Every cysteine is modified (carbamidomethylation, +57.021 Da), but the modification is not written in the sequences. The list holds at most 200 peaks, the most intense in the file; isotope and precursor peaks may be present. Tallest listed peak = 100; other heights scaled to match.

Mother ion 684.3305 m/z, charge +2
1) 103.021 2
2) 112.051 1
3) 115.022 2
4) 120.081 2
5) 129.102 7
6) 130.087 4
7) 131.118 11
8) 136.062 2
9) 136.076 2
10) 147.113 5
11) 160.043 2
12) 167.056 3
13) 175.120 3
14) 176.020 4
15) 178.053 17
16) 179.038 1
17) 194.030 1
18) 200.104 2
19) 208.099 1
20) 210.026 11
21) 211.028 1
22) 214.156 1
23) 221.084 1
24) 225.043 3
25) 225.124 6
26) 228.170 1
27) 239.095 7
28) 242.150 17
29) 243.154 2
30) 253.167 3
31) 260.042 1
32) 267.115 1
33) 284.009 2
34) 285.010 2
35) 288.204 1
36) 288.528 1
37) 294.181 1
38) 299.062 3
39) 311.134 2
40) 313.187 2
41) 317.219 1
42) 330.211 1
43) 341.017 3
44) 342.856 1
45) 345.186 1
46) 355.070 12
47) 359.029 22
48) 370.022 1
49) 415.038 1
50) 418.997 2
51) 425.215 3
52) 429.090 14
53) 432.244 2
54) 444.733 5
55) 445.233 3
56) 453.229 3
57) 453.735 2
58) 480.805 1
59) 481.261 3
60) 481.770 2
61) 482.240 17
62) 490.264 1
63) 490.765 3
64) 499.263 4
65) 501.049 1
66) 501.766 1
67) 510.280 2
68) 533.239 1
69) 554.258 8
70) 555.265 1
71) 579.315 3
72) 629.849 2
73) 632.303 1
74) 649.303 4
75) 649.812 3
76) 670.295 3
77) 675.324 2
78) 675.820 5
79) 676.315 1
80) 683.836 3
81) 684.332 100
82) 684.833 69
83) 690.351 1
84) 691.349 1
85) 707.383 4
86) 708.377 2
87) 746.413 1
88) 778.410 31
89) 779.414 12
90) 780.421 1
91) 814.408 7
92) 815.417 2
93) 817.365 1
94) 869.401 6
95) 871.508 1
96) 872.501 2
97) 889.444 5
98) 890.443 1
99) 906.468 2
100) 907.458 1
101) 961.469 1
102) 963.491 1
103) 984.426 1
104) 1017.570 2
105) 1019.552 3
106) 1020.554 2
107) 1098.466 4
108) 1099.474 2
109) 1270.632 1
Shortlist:
#1 LRNDSLDESYR, probability 99%
PTMs: none
Formula: C56H90N18O22
Precursor mass error: -0.9 ppm
Intensity explained: 42%
Bond coverage: 6 of 10
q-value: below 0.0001
Species: Staphylococcus aureus
What each peak is: 136.08: imm. Y | 175.12: y1 | 253.17: b2-NH3 | 425.22: y3 | 482.24: b4-NH3 | 499.26: b4 | 554.26: y4 | 555.27: y4 13C | 675.32: precursor-H2O 2+ | 675.82: precursor-NH3 2+ | 684.33: precursor 2+ | 684.83: precursor 2+ 13C | 814.41: b7 | 815.42: b7 13C | 869.40: y7 | 984.43: y8 | 1098.47: y9 | 1099.47: y9 13C

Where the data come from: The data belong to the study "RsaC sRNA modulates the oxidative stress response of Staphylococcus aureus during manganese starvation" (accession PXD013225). Taxonomy: Staphylococcus aureus. The study examines how the atypical small RNA RsaC of Staphylococcus aureus controls the oxidative stress response, manganese import and nutritional immunity. Label-free proteomics compared cytoplasmic proteins of tested strains grown for 6 h in BHI or in manganese-depleted (chelex-treated) BHI with or without added MnCl2. Sample details: material: cytoplasmic proteins; method: label-free nanoLC-MS/MS. Enzyme: trypsin.